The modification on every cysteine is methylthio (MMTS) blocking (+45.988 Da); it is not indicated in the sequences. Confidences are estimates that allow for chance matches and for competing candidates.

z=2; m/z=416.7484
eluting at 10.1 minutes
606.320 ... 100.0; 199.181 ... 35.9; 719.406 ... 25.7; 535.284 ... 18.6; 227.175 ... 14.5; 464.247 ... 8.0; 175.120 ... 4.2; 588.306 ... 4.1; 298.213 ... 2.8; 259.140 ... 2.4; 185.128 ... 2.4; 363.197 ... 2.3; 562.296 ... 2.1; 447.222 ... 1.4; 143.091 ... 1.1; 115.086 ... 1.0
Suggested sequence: ILAATSTR
Probability correct: 99%
Chemical formula: C35H65N11O12
Bond coverage: 6 of 7
From protein: Vitellogenin-like (AOXY_G13922, A0AAD8G1Q3)
Neutral mass: 831.482 Da
Termini: one end was not made by the enzyme
Stretches of unproven order: S6-T7
Fragment ions: 175.120 y1, 185.128 internal LA, 199.181 a2, 227.175 b2, 259.140 y2-17, 298.213 b3, 363.197 y3, 447.222 y4-17, 464.247 y4, 535.284 y5, 588.306 y6-18, 606.320 y6, 719.406 y7

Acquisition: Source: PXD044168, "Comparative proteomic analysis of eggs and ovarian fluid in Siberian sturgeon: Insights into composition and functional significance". The sample derives from Acipenser baerii. Proteolysis was carried out with trypsin. What were the spectra measured on? Orbitrap Exploris 480.